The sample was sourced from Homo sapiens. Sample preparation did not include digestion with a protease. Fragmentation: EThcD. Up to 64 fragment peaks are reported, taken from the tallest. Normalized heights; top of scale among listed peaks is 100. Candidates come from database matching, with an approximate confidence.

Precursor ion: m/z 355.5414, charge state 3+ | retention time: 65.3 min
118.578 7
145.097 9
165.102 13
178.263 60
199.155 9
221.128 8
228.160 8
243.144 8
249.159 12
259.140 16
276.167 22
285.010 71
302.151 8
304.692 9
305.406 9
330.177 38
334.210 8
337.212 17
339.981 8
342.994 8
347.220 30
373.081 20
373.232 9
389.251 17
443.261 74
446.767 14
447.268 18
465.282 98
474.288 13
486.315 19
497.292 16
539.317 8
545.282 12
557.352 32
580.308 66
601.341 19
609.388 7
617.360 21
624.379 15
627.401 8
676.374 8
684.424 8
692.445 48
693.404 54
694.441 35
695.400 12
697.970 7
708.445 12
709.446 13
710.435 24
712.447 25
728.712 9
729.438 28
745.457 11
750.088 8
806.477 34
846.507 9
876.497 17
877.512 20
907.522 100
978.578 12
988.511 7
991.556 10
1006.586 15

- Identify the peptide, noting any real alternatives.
  ATFKDLLTR - 0.99

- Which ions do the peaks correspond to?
  907.522: c8, 465.282: c4, 580.308: c5, 693.404: c6, 330.177: b6-NH3(2+), 806.477: c7, 729.438: z6, 276.167: y2, 617.360: y5, 877.512: z7+H, 486.315: z4, 601.341: z5, 876.497: z7, 389.251: y3, 497.292: y8(2+), 259.140: y2-NH3, 446.767: y7(2+), 249.159: y6(3+), 745.457: y6, 373.232: z3, 145.097: a2, 676.374: b6, 302.151: b3-H2O